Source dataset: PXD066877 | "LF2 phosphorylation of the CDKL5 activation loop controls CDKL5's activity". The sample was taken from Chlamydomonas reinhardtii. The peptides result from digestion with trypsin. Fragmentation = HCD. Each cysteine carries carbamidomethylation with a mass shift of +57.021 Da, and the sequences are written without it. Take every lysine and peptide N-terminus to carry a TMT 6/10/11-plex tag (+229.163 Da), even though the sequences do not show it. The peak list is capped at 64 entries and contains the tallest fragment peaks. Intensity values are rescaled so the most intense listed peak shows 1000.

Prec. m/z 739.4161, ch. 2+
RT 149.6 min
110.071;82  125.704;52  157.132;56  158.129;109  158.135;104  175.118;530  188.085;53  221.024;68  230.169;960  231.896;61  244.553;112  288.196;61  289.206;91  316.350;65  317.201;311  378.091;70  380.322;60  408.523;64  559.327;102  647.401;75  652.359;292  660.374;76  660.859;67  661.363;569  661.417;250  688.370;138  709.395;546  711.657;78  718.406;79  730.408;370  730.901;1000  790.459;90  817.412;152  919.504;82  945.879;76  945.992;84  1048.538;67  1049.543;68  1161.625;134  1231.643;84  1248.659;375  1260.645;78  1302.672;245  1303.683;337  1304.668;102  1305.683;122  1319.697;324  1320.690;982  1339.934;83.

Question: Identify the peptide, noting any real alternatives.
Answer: SLEEEKER
Match confidence: very high, 99%

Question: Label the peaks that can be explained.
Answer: parent-NH3 2+ at 730.901 | intact tag at 230.169 | y1 at 175.118 | parent-H2O 2+ at 730.408 | b1 at 317.201 | b7 2+ at 652.359 | y3 at 661.417 | b5 at 817.412 | b4 at 688.370 | y7 at 1161.625 | b3 at 559.327 | a1 at 289.206 | y4 at 790.459 | y5 at 919.504 | a4 at 660.374 | y6 isotope at 1049.543 | y6 at 1048.538

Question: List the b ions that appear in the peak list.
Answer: b1, b3, b4, b5 and b7.

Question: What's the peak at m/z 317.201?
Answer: It is b1 at m/z 317.201: the first residue (S), charge 1+.